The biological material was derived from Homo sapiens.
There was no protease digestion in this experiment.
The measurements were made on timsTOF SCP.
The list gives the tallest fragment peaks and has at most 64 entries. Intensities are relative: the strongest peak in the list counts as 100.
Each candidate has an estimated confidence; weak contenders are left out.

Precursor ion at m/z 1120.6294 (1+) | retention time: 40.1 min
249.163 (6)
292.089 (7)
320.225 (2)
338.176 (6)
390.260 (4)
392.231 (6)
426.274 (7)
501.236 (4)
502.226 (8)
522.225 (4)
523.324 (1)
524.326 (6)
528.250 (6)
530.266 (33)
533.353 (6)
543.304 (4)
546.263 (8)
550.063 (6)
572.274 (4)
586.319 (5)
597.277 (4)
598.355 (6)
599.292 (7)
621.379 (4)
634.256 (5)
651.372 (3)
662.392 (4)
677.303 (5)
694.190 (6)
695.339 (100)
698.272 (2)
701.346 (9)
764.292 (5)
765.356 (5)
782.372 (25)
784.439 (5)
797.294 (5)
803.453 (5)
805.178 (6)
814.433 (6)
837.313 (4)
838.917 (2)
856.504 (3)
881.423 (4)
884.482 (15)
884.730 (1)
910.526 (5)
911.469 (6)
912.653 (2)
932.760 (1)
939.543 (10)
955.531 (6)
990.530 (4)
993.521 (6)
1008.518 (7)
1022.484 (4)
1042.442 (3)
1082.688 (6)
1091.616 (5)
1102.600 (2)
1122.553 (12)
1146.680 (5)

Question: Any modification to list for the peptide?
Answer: No reportable modification.

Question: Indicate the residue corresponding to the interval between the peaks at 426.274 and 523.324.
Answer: It works out to 97.050, which fits proline (P) (residue mass 97.053).

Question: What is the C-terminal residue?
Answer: Phenylalanine, F.

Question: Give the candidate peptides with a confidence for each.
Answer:
1. LPKSPPYTAF, 0.90

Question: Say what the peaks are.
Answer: {"y6": 695.339, "int. PPYTA": 530.266, "y7": 782.372, "b8": 884.482, "b4": 426.274, "b9": 955.531, "y3": 338.176, "y4": 501.236, "a8": 856.504, "precursor-H2O": 1102.600, "b5": 523.324}

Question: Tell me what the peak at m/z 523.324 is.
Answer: At m/z 523.324 the ion is b5, which denotes the first 5 residues (LPKSP), charge 1+.

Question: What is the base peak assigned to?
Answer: m/z 695.339 is labelled y6, which refers to the last 6 residues (PPYTAF), charge 1+.